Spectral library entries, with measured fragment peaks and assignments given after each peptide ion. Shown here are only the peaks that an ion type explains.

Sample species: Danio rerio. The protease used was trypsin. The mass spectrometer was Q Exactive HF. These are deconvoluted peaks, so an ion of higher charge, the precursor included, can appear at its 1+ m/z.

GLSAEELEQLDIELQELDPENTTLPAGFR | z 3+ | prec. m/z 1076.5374
(225.1233, 4%) internal EL-H2O
(227.1022, 3%) internal PE
(242.1498, 5%) internal QL
(243.1337, 3%) internal EL
(340.1482, 2%) internal DIE-H2O
(341.1461, 4%) internal PEN
(353.1819, 3%) internal LEQ-H2O
(358.1619, 3%) internal DIE
(371.1921, 7%) internal LEQ
(379.2085, 3%) y3
(456.1699, 2%) internal DPEN
(486.2198, 4%) internal EQLD
(547.2998, 83%) y5
(569.2585, 4%) b6-H2O
(587.2665, 4%) b6
(592.8039, 2%) y11-H2O(2+)
(593.2997, 5%) y11-NH3(2+)
(660.3826, 10%) y6
(682.3400, 4%) b7-H2O
(700.3493, 8%) b7
(761.4294, 14%) y7
(811.3745, 3%) b8-H2O
(829.3918, 10%) b8
(862.4680, 7%) y8
(940.4357, 1%) b9-NH3
(957.4575, 12%) b9
(959.4878, 3%) y9-NH3
(976.5184, 15%) y9
(1052.5236, 4%) b10-H2O
(1105.5522, 6%) y10
(1184.6049, 2%) y11-H2O
(1185.5747, 24%) b11
(1202.6195, 100%) y11
(1280.6290, 1%) b12-H2O
(1281.6208, 2%) b12-NH3
(1298.6302, 14%) b12
(1317.6433, 31%) y12
(1427.6803, 9%) b13
(1430.7137, 7%) y13
(1540.7535, 2%) b14
(1559.7563, 7%) y14
(1670.7896, 1%) y15-NH3
Match confidence: 0.98

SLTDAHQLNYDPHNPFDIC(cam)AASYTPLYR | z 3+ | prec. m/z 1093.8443
(235.1199, 18%) internal PH
(252.1087, 1%) internal HN
(349.1617, 15%) internal PHN
(360.1533, 2%) internal PFD
(417.1974, 1%) b4
(531.3004, 1%) y4-NH3
(548.3219, 11%) y4
(597.2982, 5%) a6
(607.2798, 2%) b6-H2O
(625.2962, 7%) b6
(649.3640, 5%) y5
(708.3091, 8%) internal PHNPFD
(738.3328, 1%) b13-NH3(2+)
(753.3524, 15%) b7
(795.3566, 3%) b14-NH3(2+)
(812.4238, 2%) y6
(866.4346, 11%) b8
(899.4628, 11%) y7
(962.9465, 1%) y16(2+)
(963.4575, 4%) b9-NH3
(970.5062, 15%) y8
(980.4844, 5%) b9
(1002.9692, 3%) y17-NH3(2+)
(1041.5406, 13%) y9
(1126.5262, 1%) b10-NH3
(1143.5341, 7%) b10
(1184.5284, 1%) y10-NH3
(1191.0306, 1%) b21(2+)
(1201.5701, 27%) y10
(1241.5439, 15%) b11-NH3
(1258.5709, 100%) b11
(1314.6583, 21%) y11
(1429.6797, 16%) y12
(1464.6813, 3%) a13
(1492.6757, 7%) b13
(1576.7181, 2%) y13
(1606.7285, 19%) b14
(1673.8013, 77%) y14
(1787.8416, 20%) y15
(1850.8141, 2%) b16
(1965.8763, 12%) b17
(2021.9570, 87%) y17
Match confidence: 0.99

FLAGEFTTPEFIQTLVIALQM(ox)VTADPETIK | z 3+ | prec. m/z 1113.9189
(233.1661, 4%) a2
(242.1503, 4%) internal IQ
(261.1593, 6%) b2
(310.1395, 3%) internal TPE-H2O
(313.1863, 2%) internal ALQ
(328.1489, 4%) internal TPE
(361.2475, 10%) y3
(375.1677, 4%) internal QM(ox)V
(460.2210, 3%) internal ALQM(ox)
(487.2524, 2%) internal PEFI
(518.2593, 8%) b5
(569.3278, 5%) y5-H2O
(587.3420, 100%) y5
(615.3137, 7%) internal PEFIQ
(665.3267, 4%) b6
(702.3649, 27%) y6
(716.3660, 3%) internal PEFIQT
(748.3632, 4%) b7-H2O
(766.3798, 6%) b7
(773.4087, 14%) y7
(849.4218, 16%) b8-H2O
(867.4236, 18%) b8
(874.4554, 34%) y8
(973.5228, 23%) y9
(1041.5857, 5%) y19-H2O(2+)
(1056.5541, 8%) y10-CH4SO
(1093.5228, 5%) b10
(1120.5601, 14%) y10
(1184.6097, 7%) y11-CH4SO
(1231.5884, 9%) y11-NH3
(1240.5798, 11%) b11
(1248.6133, 15%) y11
(1297.6978, 6%) y12-CH4SO
(1335.6536, 7%) b12-H2O
(1353.6606, 4%) b12
(1361.6881, 23%) y12
(1368.7310, 4%) y13-CH4SO
(1432.7433, 12%) y13
(1545.8080, 3%) y14
(1546.7981, 5%) y14 13C
(1564.7688, 35%) b14-H2O
(1582.7854, 21%) b14
(1677.8574, 37%) b15-H2O
(1794.9176, 10%) b16
Match confidence: 0.99